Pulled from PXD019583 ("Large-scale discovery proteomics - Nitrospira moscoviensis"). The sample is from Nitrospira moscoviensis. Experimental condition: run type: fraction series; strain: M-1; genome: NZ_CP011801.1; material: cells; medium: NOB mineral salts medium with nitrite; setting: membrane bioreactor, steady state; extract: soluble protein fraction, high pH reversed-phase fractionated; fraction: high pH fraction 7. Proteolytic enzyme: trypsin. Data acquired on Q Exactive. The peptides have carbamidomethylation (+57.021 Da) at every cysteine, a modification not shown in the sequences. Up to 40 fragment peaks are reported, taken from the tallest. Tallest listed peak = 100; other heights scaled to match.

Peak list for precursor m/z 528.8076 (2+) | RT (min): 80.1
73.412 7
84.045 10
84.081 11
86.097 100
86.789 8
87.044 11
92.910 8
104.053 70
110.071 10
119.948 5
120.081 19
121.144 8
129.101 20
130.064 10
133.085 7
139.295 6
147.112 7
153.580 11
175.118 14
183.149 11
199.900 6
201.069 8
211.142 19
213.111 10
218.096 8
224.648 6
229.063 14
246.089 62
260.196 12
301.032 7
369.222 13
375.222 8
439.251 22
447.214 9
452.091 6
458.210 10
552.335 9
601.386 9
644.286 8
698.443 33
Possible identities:
1) MNIPLLDLK (confident)
Elemental formula: C48H85N11O13S
Calculated monoisotopic mass: 1055.6049 Da
Matched intensity: 66%
Bond coverage: 6 of 8
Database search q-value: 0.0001
Measured neutral mass: 1055.601 Da
Order taken from the database: M1-N2
Peak identities:
73.412 7 unknown
84.045 10 unknown
84.081 11 Imm-K-NH3
86.097 100 Imm-L/I
86.789 8 unknown
87.044 11 unknown
92.910 8 unknown
104.053 70 Imm-M
110.071 10 unknown
119.948 5 unknown
120.081 19 unknown
121.144 8 unknown
129.101 20 y1-H2O
130.064 10 unknown
133.085 7 unknown
139.295 6 unknown
147.112 7 y1
153.580 11 unknown
175.118 14 unknown
183.149 11 int. IP-CO
199.900 6 unknown
201.069 8 unknown
211.142 19 int. IP
213.111 10 unknown
218.096 8 a2
224.648 6 unknown
229.063 14 b2-NH3
246.089 62 b2
260.196 12 y2
301.032 7 unknown
369.222 13 unknown
375.222 8 y3
439.251 22 int. PLLD
447.214 9 unknown
452.091 6 unknown
458.210 10 unknown
552.335 9 int. PLLDL
601.386 9 y5
644.286 8 unknown
698.443 33 y6